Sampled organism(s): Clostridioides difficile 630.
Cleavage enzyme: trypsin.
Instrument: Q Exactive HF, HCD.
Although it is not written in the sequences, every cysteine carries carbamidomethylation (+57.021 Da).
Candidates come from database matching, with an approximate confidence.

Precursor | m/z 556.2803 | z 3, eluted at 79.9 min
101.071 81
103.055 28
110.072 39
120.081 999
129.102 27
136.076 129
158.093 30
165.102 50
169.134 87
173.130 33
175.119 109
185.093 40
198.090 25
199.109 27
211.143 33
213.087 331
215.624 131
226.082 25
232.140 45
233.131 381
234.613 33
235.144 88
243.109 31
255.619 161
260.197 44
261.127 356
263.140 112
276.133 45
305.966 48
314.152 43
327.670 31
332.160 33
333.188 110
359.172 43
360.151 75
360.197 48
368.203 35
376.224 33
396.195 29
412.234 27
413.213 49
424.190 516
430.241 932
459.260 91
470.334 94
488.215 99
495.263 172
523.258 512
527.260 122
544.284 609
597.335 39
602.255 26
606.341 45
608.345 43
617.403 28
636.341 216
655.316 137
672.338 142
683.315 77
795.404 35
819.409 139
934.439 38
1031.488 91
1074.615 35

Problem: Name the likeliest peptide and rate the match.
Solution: M[Oxidation]IYVIPDFQNPTGR (prob. 0.99)

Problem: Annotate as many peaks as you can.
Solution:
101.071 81 immonium Q
103.055 28 n/a
110.072 39 n/a
120.081 999 immonium F
129.102 27 n/a
136.076 129 immonium Y
158.093 30 y1-17
165.102 50 n/a
169.134 87 n/a
173.130 33 n/a
175.119 109 y1
185.093 40 internal-PD-28
198.090 25 n/a
199.109 27 internal-PT
211.143 33 internal-IP
213.087 331 internal-PD
215.624 131 y4(2+)
226.082 25 n/a
232.140 45 y2
233.131 381 a2
234.613 33 n/a
235.144 88 internal-YV-28
243.109 31 internal-QN
255.619 161 n/a
260.197 44 n/a
261.127 356 b2
263.140 112 internal-YV
276.133 45 internal-FQ
305.966 48 n/a
314.152 43 n/a
327.670 31 y6-18(2+)
332.160 33 n/a
333.188 110 y3
359.172 43 n/a
360.151 75 n/a
360.197 48 n/a
368.203 35 n/a
376.224 33 internal-IYV
396.195 29 a3
412.234 27 y4-18
413.213 49 y4-17
424.190 516 b3
430.241 932 y4
459.260 91 b4-64
470.334 94 n/a
488.215 99 internal-PDFQ
495.263 172 a4
523.258 512 b4
527.260 122 y5-17
544.284 609 y5
597.335 39 n/a
602.255 26 internal-PDFQN
606.341 45 n/a
608.345 43 a5
617.403 28 n/a
636.341 216 b5
655.316 137 y6-17
672.338 142 y6
683.315 77 n/a
795.404 35 n/a
819.409 139 y7
934.439 38 y8
1031.488 91 y9
1074.615 35 n/a

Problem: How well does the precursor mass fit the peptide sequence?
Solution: Since the calculated m/z is 556.2801, the error works out to +0.4 ppm.

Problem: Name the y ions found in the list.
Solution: y1, y2, y3, y4, y5, y6, y7, y8 and y9.